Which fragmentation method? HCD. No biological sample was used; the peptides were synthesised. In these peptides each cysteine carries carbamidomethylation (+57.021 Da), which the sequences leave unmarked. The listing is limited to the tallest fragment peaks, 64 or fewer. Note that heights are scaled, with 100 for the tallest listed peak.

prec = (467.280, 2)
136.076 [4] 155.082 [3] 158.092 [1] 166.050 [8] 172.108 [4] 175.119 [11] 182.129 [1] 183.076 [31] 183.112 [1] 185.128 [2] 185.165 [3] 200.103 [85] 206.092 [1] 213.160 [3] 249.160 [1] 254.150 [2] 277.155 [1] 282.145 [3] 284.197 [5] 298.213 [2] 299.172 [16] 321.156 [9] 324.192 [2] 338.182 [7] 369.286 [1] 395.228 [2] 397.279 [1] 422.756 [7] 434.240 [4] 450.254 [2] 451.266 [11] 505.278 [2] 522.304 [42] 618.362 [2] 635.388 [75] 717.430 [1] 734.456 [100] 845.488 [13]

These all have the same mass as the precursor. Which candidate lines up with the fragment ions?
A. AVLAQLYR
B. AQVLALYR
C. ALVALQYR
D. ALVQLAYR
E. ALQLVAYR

B

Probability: 0.99
Peak assignments: 136.076 is immonium Y, 158.092 is y1-NH3+, 172.108 is a2+, 175.119 is y1+, 183.076 is b2-NH3+, 185.128 is int(LA), 185.165 is int(VL-CO), 200.103 is b2+, 213.160 is int(VL), 249.160 is int(LY-CO), 277.155 is int(LY), 282.145 is b3-NH3+, 284.197 is int(VLA), 298.213 is int(LAL), 299.172 is b3+, 321.156 is y2-NH3+, 338.182 is y2+, 395.228 is b4-NH3+, 397.279 is int(VLAL), 434.240 is y3-NH3+, 451.266 is y3+, 505.278 is y4-NH3+, 522.304 is y4+, 618.362 is y5-NH3+, 635.388 is y5+, 717.430 is y6-NH3+, 734.456 is y6+, 845.488 is y7-NH3+